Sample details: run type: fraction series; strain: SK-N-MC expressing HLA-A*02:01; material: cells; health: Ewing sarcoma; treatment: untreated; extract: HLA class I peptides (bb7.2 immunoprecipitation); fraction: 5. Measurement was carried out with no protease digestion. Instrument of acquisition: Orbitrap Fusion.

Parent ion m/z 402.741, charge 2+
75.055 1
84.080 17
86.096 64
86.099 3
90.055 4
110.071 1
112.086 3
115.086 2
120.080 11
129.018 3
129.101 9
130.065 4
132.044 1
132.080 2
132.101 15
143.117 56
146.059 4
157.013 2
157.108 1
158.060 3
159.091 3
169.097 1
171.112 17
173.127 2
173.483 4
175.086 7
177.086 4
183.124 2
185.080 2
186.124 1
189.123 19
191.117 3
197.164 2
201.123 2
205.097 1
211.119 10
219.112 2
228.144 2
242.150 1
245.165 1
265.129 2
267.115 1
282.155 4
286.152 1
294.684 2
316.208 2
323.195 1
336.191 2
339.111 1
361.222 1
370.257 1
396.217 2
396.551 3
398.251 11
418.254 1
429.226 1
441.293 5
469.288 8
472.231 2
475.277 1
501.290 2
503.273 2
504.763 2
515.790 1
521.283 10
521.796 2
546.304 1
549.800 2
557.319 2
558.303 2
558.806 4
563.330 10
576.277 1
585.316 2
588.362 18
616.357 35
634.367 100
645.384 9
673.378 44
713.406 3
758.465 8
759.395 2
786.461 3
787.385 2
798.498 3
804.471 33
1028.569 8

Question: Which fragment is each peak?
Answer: Imm-L/I (86.10); Imm-R-NH3 (112.09); Imm-F (120.08); y1 (132.10); a2 (143.12); b2 (171.11); y2 (189.12); b4-NH3 2+ (191.12); int(FG) (205.10); int(AF) (219.11); int(AR) (228.14); b3 (242.15); y3 (336.19); a4 (370.26); b4 (398.25); a5 (441.29); b5 (469.29); y5-NH3 (546.30); y5 (563.33); a6 (588.36); b6 (616.36); y6 (634.37); a7 (645.38); b7 (673.38); precursor (804.47)

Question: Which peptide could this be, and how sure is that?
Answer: GLARAFGI - very strong, 99%

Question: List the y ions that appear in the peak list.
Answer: y1, y2, y3, y5 and y6.

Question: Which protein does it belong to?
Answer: Cyclin-dependent kinase 5 (CDK5, Q00535), residues 146 to 153 (other genes whose proteins hold it: 1).

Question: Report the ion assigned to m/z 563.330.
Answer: Peak m/z 563.330 -> y5: the last 5 residues (RAFGI), charge 1+.

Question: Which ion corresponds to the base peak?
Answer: The identity of the m/z 634.367 peak is y6: the last 6 residues (ARAFGI), charge 1+.